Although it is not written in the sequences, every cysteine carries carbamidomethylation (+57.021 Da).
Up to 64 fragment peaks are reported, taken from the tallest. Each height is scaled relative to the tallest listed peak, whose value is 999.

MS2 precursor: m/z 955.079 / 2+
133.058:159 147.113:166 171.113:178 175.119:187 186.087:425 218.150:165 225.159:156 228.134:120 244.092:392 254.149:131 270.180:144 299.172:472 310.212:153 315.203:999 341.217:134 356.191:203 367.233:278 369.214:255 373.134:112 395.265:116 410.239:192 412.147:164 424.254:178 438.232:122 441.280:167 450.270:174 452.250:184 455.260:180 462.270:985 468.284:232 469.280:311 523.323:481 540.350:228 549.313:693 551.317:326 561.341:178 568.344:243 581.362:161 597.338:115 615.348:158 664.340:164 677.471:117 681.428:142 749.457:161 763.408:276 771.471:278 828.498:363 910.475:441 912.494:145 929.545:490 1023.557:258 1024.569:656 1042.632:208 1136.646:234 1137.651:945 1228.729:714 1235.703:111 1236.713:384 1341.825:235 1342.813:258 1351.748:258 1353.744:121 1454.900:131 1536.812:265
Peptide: VGLGQLISVITGPLVFPAK
Certainty: confident, 99%
Close rivals: none close
Modifications: none; Explained intensity: 44%; Cleavages seen: 13 of 18; Protein match: HSac2 domain-containing protein (G4VTM0); Order not shown by the fragments: V1-L3, G4-Q5, S8-V9, P13-L14
Labelled peaks:
315.203 → y_3
462.270 → y_4
1228.729 → y_12
929.545 → y_9
299.172 → LGQ internal
828.498 → y_8
551.317 → b_6-NH3
367.233 → GPLV internal
771.471 → y_7
369.214 → ITGP internal
568.344 → b_6
1341.825 → y_13
540.350 → a_6
1042.632 → y_10
356.191 → GLGQ internal
455.260 → b_5
561.341 → y_5
147.113 → y_1
218.150 → y_2
310.212 → PLV internal
270.180 → b_3
681.428 → b_7
1454.900 → y_14
438.232 → b_5-NH3
228.134 → GLG internal
Likely also present: DQEGQDVLLFVDNIFR, 2+, precursor 954.48. Ions: y_1 175.119, b_2 244.092, b_3 373.134, y_4 549.313, y_5 664.340, y_6 763.408, y_7 910.475, y_8 1023.557, y_9 1136.646

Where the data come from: In terms of species, the sample is from Schistosoma mansoni. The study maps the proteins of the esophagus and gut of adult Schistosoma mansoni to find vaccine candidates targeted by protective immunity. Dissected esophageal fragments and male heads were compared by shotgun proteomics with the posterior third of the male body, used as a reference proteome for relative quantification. The sample: material: male posterior third (back end); time: adult, 45 days after mouse infection; sex: male. Digestion protease: trypsin.